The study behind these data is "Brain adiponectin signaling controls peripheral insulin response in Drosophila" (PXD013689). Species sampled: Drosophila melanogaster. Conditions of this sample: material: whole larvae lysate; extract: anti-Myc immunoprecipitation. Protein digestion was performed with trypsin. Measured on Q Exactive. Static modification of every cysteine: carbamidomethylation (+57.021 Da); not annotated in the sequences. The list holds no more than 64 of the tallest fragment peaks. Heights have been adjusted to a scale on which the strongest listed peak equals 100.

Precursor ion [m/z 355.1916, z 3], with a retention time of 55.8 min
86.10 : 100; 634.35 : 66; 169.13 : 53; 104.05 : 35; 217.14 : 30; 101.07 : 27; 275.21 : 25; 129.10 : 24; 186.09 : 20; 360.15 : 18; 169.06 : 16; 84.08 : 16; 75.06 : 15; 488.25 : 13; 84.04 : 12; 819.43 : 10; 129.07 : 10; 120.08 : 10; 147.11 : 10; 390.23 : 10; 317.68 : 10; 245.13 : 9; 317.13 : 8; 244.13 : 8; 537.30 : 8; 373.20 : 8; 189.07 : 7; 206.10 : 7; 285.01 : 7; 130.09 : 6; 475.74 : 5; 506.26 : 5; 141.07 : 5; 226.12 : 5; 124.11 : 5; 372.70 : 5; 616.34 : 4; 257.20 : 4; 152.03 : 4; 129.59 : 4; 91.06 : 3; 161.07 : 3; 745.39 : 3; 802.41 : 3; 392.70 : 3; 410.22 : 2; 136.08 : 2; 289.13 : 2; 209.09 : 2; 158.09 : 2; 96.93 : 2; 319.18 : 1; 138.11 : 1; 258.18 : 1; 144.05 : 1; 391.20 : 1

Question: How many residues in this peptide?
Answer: It contains 9 residues.

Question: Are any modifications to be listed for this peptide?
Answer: No, none.

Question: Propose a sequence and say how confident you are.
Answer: LMGQPFDKK
Probability correct: 0.99

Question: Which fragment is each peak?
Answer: 84.04 [Q-NH3 immonium], 84.08 [K-NH3 immonium], 86.10 [L/I immonium], 101.07 [Q immonium], 104.05 [M immonium], 120.08 [F immonium], 129.10 [y1-H2O], 129.59 [y2-NH3 2+], 130.09 [y1-NH3], 138.11 [y2 2+], 147.11 [y1], 158.09 [internal GQ-CO], 161.07 [internal MG-CO], 186.09 [internal GQ], 189.07 [internal MG], 217.14 [a2], 226.12 [internal QP], 244.13 [internal DK], 245.13 [b2], 257.20 [y2-H2O], 258.18 [y2-NH3], 275.21 [y2], 317.13 [internal MGQ], 317.68 [y5 2+], 360.15 [internal PFD], 372.70 [y6-H2O 2+], 373.20 [y6-NH3 2+], 390.23 [y3], 391.20 [internal FDK], 410.22 [y7 2+], 475.74 [y8 2+], 488.25 [internal PFDK], 537.30 [y4], 616.34 [y5-H2O], 634.35 [y5], 745.39 [y6-NH3], 802.41 [y7-NH3], 819.43 [y7]

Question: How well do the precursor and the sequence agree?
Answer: The calculated m/z comes out at 355.1917, for an error of -0.2 ppm.